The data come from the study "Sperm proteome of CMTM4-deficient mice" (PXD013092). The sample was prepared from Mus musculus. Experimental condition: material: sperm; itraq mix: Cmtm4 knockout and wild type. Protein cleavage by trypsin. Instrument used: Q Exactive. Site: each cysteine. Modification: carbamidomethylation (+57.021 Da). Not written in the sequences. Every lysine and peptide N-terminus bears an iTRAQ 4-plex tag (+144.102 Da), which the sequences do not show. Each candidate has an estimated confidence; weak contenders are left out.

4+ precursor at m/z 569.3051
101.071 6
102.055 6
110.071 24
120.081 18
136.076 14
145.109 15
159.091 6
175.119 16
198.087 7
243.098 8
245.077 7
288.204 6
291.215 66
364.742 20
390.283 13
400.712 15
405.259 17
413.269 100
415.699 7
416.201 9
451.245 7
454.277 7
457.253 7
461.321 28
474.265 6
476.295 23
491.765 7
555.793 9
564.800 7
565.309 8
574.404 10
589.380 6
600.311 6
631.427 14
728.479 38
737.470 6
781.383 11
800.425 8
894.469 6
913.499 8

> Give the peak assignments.
y1 +K 291.215, y2 +N 405.259, y3 +A 476.295, y4 +L 589.380, b5 800.425, b5++ 400.712, b6 +L 913.499, b6++ 457.253, b8++ +SQ 564.800, b9++ +A 600.311, b7-H2O++ 491.765, b8-H2O++ 555.793, immonium Q 101.071, immonium E 102.055, immonium H 110.071, immonium Y 136.076, tag ion 145.109

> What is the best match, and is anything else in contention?
LHYNQLSQAELDELANK [0.99]